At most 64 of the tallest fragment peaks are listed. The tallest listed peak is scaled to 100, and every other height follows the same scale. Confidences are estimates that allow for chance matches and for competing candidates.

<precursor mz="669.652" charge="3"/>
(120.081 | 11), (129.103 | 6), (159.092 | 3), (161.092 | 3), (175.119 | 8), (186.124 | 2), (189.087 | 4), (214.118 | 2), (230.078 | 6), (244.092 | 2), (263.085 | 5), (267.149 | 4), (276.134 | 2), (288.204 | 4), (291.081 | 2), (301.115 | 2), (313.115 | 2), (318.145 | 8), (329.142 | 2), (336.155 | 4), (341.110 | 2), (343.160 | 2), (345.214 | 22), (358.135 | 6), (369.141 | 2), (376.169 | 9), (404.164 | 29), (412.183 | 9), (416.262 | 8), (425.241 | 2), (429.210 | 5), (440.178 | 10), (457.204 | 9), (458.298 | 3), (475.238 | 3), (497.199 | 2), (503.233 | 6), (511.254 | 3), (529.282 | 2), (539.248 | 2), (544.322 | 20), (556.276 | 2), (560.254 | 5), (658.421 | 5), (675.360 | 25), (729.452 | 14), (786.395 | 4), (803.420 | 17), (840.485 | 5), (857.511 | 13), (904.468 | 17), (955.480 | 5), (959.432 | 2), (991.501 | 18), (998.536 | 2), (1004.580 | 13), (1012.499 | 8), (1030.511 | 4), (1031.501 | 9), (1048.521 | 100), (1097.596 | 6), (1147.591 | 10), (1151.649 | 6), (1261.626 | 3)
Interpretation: C(pyrocam)FIVGADNVGSTQMQQIR
Reliability: 75%
Competing matches: something else - 25%
Observed mass: 2005.934 Da
Peak annotations: 120.08 (imm F), 161.09 (internal-ST-CO), 175.12 (y1), 186.12 (internal-NV-CO), 189.09 (internal-ST), 214.12 (internal-NV), 230.08 (internal-DN), 244.09 (internal-GAD), 263.09 (a2), 288.20 (y2), 291.08 (b2), 301.12 (internal-ADN), 343.16 (internal-VGAD), 358.14 (internal-GADN), 376.17 (a3), 404.16 (b3), 416.26 (y3), 475.24 (a4), 503.23 (b4), 544.32 (y4), 560.25 (b5), 675.36 (y5), 786.40 (y6-NH3), 803.42 (y6), 904.47 (y7), 959.43 (b9), 991.50 (y8), 1030.51 (y9-H2O), 1031.50 (y9-NH3), 1048.52 (y9), 1147.59 (y10), 1261.63 (y11)

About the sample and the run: The study's record names Spodoptera frugiperda and Trichoplusia ni. Proteolysis: trypsin. Where isotope peaks gave a fragment's charge, it was converted to its singly charged m/z.